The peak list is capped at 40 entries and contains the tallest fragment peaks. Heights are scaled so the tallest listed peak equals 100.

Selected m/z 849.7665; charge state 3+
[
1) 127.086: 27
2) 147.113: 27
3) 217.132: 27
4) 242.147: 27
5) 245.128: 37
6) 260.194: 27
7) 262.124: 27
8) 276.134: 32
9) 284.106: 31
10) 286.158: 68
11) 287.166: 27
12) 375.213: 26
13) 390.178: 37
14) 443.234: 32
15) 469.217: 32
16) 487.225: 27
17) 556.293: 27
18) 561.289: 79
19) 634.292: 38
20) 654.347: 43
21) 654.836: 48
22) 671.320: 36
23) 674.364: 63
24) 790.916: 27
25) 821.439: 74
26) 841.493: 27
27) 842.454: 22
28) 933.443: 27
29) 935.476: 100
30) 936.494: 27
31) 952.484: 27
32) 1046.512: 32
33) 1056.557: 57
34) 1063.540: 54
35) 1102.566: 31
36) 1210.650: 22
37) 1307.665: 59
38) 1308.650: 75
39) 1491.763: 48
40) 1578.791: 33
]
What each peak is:
147.113  y1 +K
260.194  y2 +L
561.289  y5 +ADD
674.364  y6 +I
821.439  y7 +F
935.476  y8 +N
1063.540  y9 +Q
1307.665  y11 +PF
654.347  y11^2+
1491.763  y13 +PS
1578.791  y14 +S
286.158  b2 +VW
487.225  b4 +NS
1056.557  b9
1046.512  y9-NH3
469.217  b4-H2O
952.484  b8-NH3
217.132  internal PF-CO
245.128  internal PF
276.134  internal FQ
390.178  internal FQN
Call: VWNSLQLQSPSPFQNFIADDLK (near certain, 99%)
Mods: none; Elemental formula: C117H175N29O35; Precursor error: -1.1 ppm; Matched intensity: 62%; Bond coverage: 12 of 21; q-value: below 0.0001; From protein: ALMS1 centrosome and basal body associated protein (ALMS1, A0A4X1W1T2); Location: 2824-2845; Precursor neutral mass: 2546.278 Da; Order not shown by the fragments: V1-W2, N3-S4, L5-Q8, P10-S11, P12-F13, A18-D20

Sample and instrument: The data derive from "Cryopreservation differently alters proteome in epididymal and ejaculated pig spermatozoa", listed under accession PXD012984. Organism of origin: Sus scrofa domesticus. Sample conditions: material: spermatozoa. Enzyme: trypsin. MS/MS acquired on TripleTOF 5600.